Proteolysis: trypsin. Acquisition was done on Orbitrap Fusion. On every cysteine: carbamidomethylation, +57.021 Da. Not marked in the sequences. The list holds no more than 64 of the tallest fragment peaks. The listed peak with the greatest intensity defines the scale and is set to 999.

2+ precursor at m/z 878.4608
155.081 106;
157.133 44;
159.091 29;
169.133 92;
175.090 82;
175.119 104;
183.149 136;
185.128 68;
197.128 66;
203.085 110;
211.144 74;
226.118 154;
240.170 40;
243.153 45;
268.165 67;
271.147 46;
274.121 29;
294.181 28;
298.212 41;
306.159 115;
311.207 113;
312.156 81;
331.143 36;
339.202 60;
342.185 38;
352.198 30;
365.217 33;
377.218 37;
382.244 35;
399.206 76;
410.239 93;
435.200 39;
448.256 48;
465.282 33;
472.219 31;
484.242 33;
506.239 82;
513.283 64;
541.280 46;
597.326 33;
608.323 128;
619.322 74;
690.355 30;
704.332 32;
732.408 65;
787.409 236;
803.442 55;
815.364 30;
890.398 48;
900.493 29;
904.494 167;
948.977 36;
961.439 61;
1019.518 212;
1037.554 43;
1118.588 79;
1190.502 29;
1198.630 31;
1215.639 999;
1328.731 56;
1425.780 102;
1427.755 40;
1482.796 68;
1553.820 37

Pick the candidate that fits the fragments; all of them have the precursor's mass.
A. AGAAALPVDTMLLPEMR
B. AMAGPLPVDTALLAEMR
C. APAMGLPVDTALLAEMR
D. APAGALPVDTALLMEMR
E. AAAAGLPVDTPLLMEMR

It is B, AMAGPLPVDTALLAEMR. Count the b and y ions that match: 3 for A, 20 for B, 14 for C, 3 for D and 3 for E.

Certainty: almost certain
Fragment assignments: {"155.081": "internal-GP", "157.133": "internal-AL-CO", "169.133": "internal-PV-CO", "175.090": "a2", "175.119": "y1", "183.149": "internal-PL-CO", "185.128": "internal-AL", "197.128": "internal-PV", "203.085": "b2", "211.144": "internal-PL", "226.118": "internal-AGP", "268.165": "internal-GPL", "274.121": "b3", "298.212": "internal-ALL", "306.159": "y2", "312.156": "internal-PVD", "331.143": "b4", "339.202": "internal-AGPL", "365.217": "internal-GPLP", "435.200": "y3", "484.242": "internal-PVDTA", "506.239": "y4", "513.283": "a6", "541.280": "b6", "597.326": "internal-PVDTAL", "608.323": "y11 2+", "619.322": "y5", "732.408": "y6", "803.442": "y7", "904.494": "y8", "1019.518": "y9", "1118.588": "y10", "1215.639": "y11", "1328.731": "y12", "1425.780": "y13", "1482.796": "y14", "1553.820": "y15"}